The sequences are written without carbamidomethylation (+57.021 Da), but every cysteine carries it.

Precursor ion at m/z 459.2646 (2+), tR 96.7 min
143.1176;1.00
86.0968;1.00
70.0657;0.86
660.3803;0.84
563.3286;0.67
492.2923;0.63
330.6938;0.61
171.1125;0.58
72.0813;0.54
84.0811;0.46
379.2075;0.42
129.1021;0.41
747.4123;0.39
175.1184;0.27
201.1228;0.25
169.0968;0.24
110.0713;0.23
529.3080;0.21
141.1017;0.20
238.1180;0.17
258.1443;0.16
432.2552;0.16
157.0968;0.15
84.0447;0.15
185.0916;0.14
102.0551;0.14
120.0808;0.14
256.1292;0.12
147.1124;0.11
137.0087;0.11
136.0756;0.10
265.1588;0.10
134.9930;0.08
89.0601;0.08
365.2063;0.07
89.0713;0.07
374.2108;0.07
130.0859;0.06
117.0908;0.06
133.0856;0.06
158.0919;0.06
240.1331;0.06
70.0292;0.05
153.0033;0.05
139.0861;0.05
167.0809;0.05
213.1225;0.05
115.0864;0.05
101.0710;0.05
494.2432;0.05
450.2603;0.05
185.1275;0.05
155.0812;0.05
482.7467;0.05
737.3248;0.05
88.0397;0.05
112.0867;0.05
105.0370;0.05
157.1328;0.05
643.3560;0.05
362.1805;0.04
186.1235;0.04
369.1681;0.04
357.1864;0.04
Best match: GLSPALGFR
How sure: 0.99
Formula: C42H68N12O11
Theoretical neutral mass: 916.5131 Da
Precursor error: +1.7 ppm
Share of listed intensity explained: 71%
Bonds covered: 6 of 8
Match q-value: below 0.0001
Protein match: Calcium binding protein 1 (CABP1, A0A5F7ZK70)
Taxon: Macaca mulatta
Assigned peaks: 143.1176 [a2], 86.0968 [imm L/I], 70.0657 [imm P], 660.3803 [y6], 563.3286 [y5], 492.2923 [y4], 330.6938 [y6^2], 171.1125 [b2], 379.2075 [y3], 747.4123 [y7], 175.1184 [y1], 201.1228 [int. LS], 169.0968 [int. PA], 141.1017 [int. PA-CO], 238.1180 [int. SPA-H2O], 258.1443 [b3], 157.0968 [int. SP-CO], 185.0916 [int. SP], 120.0808 [imm F], 256.1292 [int. SPA], 365.2063 [y7-H2O^2], 374.2108 [y7^2], 158.0919 [y1-NH3], 240.1331 [b3-H2O], 167.0809 [int. SP-H2O], 450.2603 [parent-H2O^2], 185.1275 [int. AL], 112.0867 [imm R-NH3], 157.1328 [int. AL-CO], 643.3560 [y6-NH3], 362.1805 [y3-NH3]

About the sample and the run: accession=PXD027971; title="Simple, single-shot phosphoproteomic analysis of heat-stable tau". The study's record names Macaca mulatta and Rattus norvegicus. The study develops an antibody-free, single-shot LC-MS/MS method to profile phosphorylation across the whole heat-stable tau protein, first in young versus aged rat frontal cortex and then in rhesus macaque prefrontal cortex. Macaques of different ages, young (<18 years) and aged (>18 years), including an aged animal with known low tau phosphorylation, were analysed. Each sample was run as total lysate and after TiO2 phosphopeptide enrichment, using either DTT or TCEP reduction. The sample: material: dorsolateral prefrontal cortex; time: 28.6 years of age; age group: aged; extract: heat-stable fraction, total lysate (unenriched). The proteins were cleaved with trypsin. Which instrument? Q Exactive.